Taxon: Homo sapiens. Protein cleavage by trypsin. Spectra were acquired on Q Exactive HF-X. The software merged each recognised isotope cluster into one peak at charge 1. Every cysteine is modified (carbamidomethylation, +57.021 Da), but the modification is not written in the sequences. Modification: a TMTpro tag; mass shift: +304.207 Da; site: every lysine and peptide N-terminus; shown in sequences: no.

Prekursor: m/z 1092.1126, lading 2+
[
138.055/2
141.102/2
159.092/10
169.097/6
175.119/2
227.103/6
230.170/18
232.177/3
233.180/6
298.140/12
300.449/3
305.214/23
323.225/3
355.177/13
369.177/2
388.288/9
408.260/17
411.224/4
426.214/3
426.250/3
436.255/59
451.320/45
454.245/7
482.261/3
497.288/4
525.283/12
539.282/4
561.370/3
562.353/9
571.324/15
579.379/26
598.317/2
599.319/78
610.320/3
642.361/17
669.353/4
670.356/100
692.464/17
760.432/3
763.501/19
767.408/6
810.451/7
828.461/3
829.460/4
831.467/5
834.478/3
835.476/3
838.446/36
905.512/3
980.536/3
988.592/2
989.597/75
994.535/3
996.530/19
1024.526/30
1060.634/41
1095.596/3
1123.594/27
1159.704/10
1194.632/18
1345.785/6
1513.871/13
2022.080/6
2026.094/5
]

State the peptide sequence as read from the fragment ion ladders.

The 2+ precursor at m/z 1092.1126 corresponds to a neutral mass of 2182.211 Da.

y ladder (C-terminus first), start = water + proton (19.018):
y1 451.320: +432.302 = K(+304.21)
y2 579.379: +128.059 = Q
y3 692.464: +113.085 = L/I
y4 763.501: +71.037 = A
y6 989.597: +226.096 = perhaps E + P (order unknown)
y7 1060.634: +71.037 = A
y8 1159.704: +99.070 = V
y9 1345.785: +186.081 = W
y11 1513.871: +168.086 = perhaps A + P (order unknown)
What is left from the last y ion to MH+: 669.35 = an unread stretch

The b series is read from the N-terminus and starts from a proton (1.007):
b1 436.255: +435.248 = M with the terminal +304.21
b2 599.319: +163.064 = Y
b3 670.356: +71.037 = A
b4 767.408: +97.052 = P
b5 838.446: +71.038 = A
b6 1024.526: +186.080 = W
b7 1123.594: +99.068 = V
b8 1194.632: +71.038 = A

Partial sequence: MYAPAWVA(226.096 Da)ALQK. Each L may be isoleucine.

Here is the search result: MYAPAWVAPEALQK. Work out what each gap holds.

The gap of 226.096 is PE, calculated 226.095.
Whole peptide: calculated 2182.211 Da, measured 2182.211.

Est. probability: 99%
Assigned peaks:
- internal-AP-CO, 141.102
- immonium W, 159.092
- internal-AP, 169.097
- internal-PE, 227.103
- internal-APE, 298.140
- tag ion, 305.214
- internal-PAW, 355.177
- internal-APEA, 369.177
- a1, 408.260
- internal-PEAL, 411.224
- internal-APAW, 426.214
- b1, 436.255
- y1, 451.320
- internal-PAWV, 454.245
- internal-PAWVA, 525.283
- internal-PEALQ, 539.282
- y2-H2O, 561.370
- y2-NH3, 562.353
- a2, 571.324
- y2, 579.379
- b2, 599.319
- a3, 642.361
- b3, 670.356
- y3, 692.464
- y4, 763.501
- b4, 767.408
- a5, 810.451
- b5, 838.446
- y6, 989.597
- a6, 996.530
- b6, 1024.526
- y7, 1060.634
- a7, 1095.596
- b7, 1123.594
- y8, 1159.704
- b8, 1194.632
- y9, 1345.785
- y11, 1513.871